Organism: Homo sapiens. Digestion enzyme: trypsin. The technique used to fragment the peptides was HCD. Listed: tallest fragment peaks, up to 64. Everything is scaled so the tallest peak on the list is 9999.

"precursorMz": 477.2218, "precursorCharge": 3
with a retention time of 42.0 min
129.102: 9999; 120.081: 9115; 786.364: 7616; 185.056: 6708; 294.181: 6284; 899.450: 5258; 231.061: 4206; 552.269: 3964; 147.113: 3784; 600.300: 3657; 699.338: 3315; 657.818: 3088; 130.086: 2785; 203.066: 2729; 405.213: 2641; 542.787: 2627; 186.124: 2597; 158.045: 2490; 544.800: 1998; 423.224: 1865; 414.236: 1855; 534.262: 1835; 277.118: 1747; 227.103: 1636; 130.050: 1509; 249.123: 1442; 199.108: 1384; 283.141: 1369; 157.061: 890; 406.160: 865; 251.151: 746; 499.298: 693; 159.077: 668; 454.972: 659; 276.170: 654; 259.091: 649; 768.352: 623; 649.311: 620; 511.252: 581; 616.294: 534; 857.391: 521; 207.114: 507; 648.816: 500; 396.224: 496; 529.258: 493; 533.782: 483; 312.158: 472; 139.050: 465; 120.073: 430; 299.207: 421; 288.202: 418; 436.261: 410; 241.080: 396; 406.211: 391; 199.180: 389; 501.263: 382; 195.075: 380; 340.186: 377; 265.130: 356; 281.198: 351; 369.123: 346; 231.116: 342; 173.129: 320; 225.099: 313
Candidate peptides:
1. N(deam)DDGKLSFEEFK (0.99)
Intensity explained: 72% | Bonds covered: 10 of 11 | Organism: Homo sapiens | Measured neutral mass: 1428.644 Da | Residues the ladder does not order: G4-K5
Annotated peaks:
* 147.11 = y1 +K
* 294.18 = y2 +F
* 423.22 = y3 +E
* 552.27 = y4 +E
* 699.34 = y5 +F
* 786.36 = y6 +S
* 899.45 = y7 +L
* 542.79 = y9 2+ +GK
* 600.30 = y10 2+ +D
* 657.82 = y11 2+ +D
* 231.06 = b2 +N(deam)D
* 129.10 = y1-H2O
* 130.09 = y1-NH3
* 276.17 = y2-H2O
* 405.21 = y3-H2O
* 768.35 = y6-H2O
* 533.78 = y9-H2O 2+
* 203.07 = a2
* 186.12 = internal-GK
* 241.08 = internal-EE-H2O
* 249.12 = internal-FE-CO
* 259.09 = internal-EE
* 277.12 = internal-FE
* 299.21 = internal-GKL
* 406.16 = internal-FEE
* 414.24 = internal-DGKL
* 120.08 = imm. F